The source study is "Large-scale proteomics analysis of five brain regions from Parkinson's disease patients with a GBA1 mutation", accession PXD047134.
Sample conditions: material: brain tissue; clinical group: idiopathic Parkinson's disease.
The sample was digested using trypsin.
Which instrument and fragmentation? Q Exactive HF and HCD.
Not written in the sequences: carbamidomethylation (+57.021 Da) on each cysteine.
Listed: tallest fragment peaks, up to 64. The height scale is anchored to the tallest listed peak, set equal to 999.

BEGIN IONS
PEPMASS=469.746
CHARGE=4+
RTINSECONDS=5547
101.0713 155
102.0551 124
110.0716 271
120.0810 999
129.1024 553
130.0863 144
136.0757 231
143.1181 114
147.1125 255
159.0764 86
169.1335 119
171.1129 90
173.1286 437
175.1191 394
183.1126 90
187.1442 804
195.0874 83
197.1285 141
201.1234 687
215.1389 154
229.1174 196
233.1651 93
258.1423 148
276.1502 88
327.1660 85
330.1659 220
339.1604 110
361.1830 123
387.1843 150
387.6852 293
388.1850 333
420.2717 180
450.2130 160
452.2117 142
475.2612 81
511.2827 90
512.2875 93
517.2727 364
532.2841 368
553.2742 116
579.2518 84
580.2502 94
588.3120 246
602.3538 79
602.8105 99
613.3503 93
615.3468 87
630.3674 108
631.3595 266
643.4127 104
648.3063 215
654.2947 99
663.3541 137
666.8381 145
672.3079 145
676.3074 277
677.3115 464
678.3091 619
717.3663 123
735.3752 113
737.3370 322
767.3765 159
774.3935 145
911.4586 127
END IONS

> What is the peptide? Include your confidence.
TLDLTGAVGHHGDNLVEK
P(correct): 99%

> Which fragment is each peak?
102.0551 is immonium E, 110.0716 is immonium H, 129.1024 is y1-H2O, 130.0863 is y1-NH3, 147.1125 is y1, 187.1442 is a2, 197.1285 is b2-H2O, 215.1389 is b2, 258.1423 is y2-H2O, 276.1502 is y2, 330.1659 is b3, 387.1843 is internal DLTG, 553.2742 is y10++, 602.3538 is y5, 602.8105 is y11++, 666.8381 is y13++, 717.3663 is y6, 774.3935 is y7, 911.4586 is y8

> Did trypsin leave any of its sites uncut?
None.

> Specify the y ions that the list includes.
y1, y2, y5, y6, y7, y8, y10, y11 and y13.